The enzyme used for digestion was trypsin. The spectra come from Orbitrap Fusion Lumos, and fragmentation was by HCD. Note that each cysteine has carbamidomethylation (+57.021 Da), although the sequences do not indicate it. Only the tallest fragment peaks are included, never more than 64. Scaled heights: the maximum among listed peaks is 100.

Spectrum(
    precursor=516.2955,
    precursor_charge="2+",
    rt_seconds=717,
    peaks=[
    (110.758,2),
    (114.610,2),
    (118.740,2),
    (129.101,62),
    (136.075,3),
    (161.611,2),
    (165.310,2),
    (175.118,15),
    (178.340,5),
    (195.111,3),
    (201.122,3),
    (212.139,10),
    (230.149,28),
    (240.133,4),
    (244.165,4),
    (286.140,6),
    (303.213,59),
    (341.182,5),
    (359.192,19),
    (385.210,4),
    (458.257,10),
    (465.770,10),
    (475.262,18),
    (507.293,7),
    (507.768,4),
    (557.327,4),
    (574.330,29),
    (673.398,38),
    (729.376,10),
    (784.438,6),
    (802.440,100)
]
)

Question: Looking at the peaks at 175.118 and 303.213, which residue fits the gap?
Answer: The step is 128.095; lysine (K) has residue mass 128.095 and matches it.

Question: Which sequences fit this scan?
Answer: TKEVVGDKR
Match probability: 0.99
Not ruled out: none in contention

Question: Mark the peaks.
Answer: y1 175.118 | b2-H2O 212.139 | b2 230.149 | y2 303.213 | b3-H2O 341.182 | b3 359.192 | int EVVG 385.210 | b4 458.257 | y8^2 465.770 | y4 475.262 | parent-H2O^2 507.293 | b5 557.327 | y5 574.330 | y6 673.398 | b7 729.376 | y7 802.440

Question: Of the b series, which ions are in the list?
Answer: b2, b3, b4, b5 and b7.

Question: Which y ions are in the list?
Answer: y1, y2, y4, y5, y6, y7 and y8.

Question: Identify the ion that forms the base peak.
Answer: You are looking at y7 at m/z 802.440, which corresponds to the last 7 residues (EVVGDKR), charge 1+.

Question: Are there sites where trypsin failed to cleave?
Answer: The chain stayed uncut after K2 and K8, which makes 2.